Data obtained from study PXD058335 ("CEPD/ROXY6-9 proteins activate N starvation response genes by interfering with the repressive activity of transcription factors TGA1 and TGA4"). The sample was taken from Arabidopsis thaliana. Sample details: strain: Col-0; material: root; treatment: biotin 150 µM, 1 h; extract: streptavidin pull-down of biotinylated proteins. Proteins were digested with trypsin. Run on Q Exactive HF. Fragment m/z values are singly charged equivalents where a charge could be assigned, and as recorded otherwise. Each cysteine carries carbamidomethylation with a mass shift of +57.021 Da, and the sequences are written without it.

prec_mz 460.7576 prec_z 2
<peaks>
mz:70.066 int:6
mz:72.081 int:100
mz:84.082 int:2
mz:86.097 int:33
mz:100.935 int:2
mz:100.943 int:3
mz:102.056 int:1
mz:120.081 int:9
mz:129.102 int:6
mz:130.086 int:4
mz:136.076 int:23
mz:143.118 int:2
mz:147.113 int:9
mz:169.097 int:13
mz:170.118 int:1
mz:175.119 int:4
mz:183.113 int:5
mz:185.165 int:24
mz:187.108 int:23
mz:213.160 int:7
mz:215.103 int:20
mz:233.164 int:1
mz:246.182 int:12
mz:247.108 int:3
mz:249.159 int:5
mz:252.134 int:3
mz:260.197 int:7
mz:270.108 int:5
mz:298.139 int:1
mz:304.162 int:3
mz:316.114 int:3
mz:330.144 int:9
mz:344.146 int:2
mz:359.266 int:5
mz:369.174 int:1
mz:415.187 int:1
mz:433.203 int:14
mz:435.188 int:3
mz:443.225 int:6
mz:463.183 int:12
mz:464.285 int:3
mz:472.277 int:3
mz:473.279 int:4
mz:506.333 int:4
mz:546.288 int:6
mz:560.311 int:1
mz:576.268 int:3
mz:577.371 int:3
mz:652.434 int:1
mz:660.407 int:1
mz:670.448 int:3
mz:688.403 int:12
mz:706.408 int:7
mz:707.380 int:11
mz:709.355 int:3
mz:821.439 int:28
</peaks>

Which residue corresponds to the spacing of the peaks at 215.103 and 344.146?
It works out to 129.043, which fits threonine (T) with formylation (residue mass 129.043).

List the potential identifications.
- VDT[Formyl]AFIVK [very likely]

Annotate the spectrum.
72.08 is V immonium | 84.08 is K-NH3 immonium | 86.10 is L/I immonium | 120.08 is F immonium | 129.10 is y1-H2O | 130.09 is y1-NH3 | 147.11 is y1 | 185.17 is int(IV-CO) | 187.11 is a2 | 213.16 is int(IV) | 215.10 is b2 | 246.18 is y2 | 316.11 is int(DT[Formyl]A) | 344.15 is b3 | 359.27 is y3 | 463.18 is int(DT[Formyl]AF) | 506.33 is y4 | 577.37 is y5 | 688.40 is y6-H2O | 706.41 is y6 | 821.44 is y7